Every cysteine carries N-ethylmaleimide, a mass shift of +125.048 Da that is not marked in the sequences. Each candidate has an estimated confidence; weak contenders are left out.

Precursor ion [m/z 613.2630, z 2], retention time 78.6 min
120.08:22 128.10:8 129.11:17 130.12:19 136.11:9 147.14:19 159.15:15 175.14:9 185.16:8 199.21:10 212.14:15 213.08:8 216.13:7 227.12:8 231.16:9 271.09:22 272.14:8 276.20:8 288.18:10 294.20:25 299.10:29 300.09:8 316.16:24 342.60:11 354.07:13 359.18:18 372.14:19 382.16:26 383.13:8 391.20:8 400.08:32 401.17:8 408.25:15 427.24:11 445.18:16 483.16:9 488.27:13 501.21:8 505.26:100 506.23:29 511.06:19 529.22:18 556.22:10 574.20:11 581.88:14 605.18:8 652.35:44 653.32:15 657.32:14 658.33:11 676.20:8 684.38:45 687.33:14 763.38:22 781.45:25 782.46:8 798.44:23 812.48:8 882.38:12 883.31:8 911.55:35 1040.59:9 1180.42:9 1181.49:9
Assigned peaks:
- y1, 147.14
- y2, 294.20
- y3, 408.25
- y4, 505.26
- y5, 652.35
- y6, 781.45
- y7, 882.38
- b3, 445.18
- b4, 574.20
- y1-H2O, 129.11
- y1-NH3, 130.12
- y2-H2O, 276.20
- y4-NH3, 488.27
- y6-H2O, 763.38
- b3-H2O, 427.24
- b4-H2O, 556.22
- a2, 316.16
- y3-NH3 or y6++, 391.20
- imm F, 120.08
- y4 M+1, 506.23
- y5 M+1, 653.32
- y6 M+1, 782.46
- y7 M+1, 883.31
Interpretation: CDTEFPNFK
ID confidence: 0.99
Modified residues: only the fixed ones
Calculated mass: 1224.5121 Da
Backbone bonds with an ion: 7 of 8
From protein: Replication protein A 70 kDa DNA-binding subunit (RPA1, P27694)
Organism: Homo sapiens

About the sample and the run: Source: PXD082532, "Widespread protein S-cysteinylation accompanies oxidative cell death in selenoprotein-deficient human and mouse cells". The study covers Homo sapiens and Mus musculus. The digesting enzyme was trypsin. MS instrument: Orbitrap Fusion Lumos | fragmentation: HCD. Fragments were measured at unit resolution, so match them within 0.5 m/z.